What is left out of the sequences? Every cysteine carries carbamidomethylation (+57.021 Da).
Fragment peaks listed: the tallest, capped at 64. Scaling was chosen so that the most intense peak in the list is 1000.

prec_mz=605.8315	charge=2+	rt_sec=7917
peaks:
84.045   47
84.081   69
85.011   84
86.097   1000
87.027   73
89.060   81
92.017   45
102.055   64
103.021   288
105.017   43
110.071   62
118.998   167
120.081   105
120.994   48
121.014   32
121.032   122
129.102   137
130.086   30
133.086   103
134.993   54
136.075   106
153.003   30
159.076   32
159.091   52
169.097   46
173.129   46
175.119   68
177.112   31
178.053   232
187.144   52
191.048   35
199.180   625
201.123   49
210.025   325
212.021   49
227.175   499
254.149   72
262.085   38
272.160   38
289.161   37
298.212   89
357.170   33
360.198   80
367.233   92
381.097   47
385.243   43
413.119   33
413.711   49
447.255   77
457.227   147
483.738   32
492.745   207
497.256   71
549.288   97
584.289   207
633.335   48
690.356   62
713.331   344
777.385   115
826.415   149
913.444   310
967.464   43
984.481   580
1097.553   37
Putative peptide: LLASIESHANR 0.99
Modifications: none; Molecular formula: C51H87N17O17; Calculated monoisotopic mass: 1209.6466 Da; Backbone bonds with an ion: 10 of 10; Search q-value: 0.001; Precursor neutral mass: 1209.648 Da; Termini: one end was not made by the enzyme
Annotation: 175.119 y(1), 289.161 y(2), 360.198 y(3), 497.256 y(4), 584.289 y(5), 713.331 y(6), 357.170 y(6)++, 826.415 y(7), 413.711 y(7)++, 913.444 y(8), 457.227 y(8)++, 984.481 y(9), 492.745 y(9)++, 549.288 y(10)++, 227.175 b(2), 298.212 b(3), 385.243 b(4), 967.464 y(9)-NH3, 483.738 y(9)-H2O++, 367.233 b(4)-H2O, 199.180 a(2), 159.076 internal AS, 173.129 internal SI-CO, 201.123 internal SI, 254.149 internal LAS-H2O, 272.160 internal LAS, 84.045 Imm-E-H2O, 86.097 Imm-L/I, 102.055 Imm-E, 110.071 Imm-H

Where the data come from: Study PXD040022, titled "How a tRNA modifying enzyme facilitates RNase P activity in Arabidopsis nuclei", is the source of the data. The material is from Nicotiana benthamiana. The sample: material: leaves; extract: immunoprecipitation. Digest: trypsin. Acquired on Q Exactive.